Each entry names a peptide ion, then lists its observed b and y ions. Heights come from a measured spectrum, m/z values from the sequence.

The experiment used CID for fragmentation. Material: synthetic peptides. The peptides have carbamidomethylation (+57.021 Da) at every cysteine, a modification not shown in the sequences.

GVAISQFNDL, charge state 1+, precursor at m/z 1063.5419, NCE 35
932.447: 1.00 [b9]
723.331: 0.42 [y6]
907.452: 0.35 [y8]
817.420: 0.32 [b8]
836.415: 0.32 [y7]
703.377: 0.20 [b7]
556.309: 0.16 [b6]
636.299: 0.16 [y5]
508.240: 0.05 [y4]
428.250: 0.02 [b5]
1006.520: 0.02 [y9]

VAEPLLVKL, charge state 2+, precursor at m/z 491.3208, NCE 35
722.445: 1.00 [b7]
260.197: 0.80 [y2]
682.486: 0.73 [y6]
811.529: 0.42 [y7]
171.113: 0.23 [b2]
300.155: 0.22 [b3]
406.268: 0.10 [y7 2+]
425.773: 0.10 [b8 2+]
623.376: 0.10 [b6]
359.265: 0.09 [y3]
882.566: 0.08 [y8]
850.540: 0.07 [b8]
341.747: 0.05 [y6 2+]
472.349: 0.04 [y4]
510.292: 0.03 [b5]
397.208: 0.01 [b4]
441.787: 0.01 [y8 2+]
585.433: 0.01 [y5]

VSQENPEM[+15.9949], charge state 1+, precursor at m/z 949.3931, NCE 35
392.149: 1.00 [y3]
784.347: 0.59 [b7]
558.252: 0.40 [b5]
506.192: 0.25 [y4]
763.293: 0.14 [y6]
655.305: 0.11 [b6]
635.234: 0.07 [y5]
850.325: 0.02 [y7]

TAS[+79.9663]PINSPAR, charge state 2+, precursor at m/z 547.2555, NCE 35
754.421: 1.00 [y7]
430.241: 0.67 [y4]
921.419: 0.47 [y8]
461.213: 0.46 [y8 2+]
343.209: 0.37 [y3]
340.090: 0.25 [b3]
173.092: 0.22 [b2]
664.270: 0.19 [b6]
377.714: 0.18 [y7 2+]
175.119: 0.09 [y1]
657.368: 0.09 [y6]
496.732: 0.07 [y9 2+]
751.302: 0.06 [b7]
437.143: 0.03 [b4]
919.392: 0.03 [b9]
246.156: 0.02 [y2]
329.188: 0.02 [y6 2+]
848.355: 0.02 [b8]
272.646: 0.01 [y5 2+]
550.227: 0.01 [b5]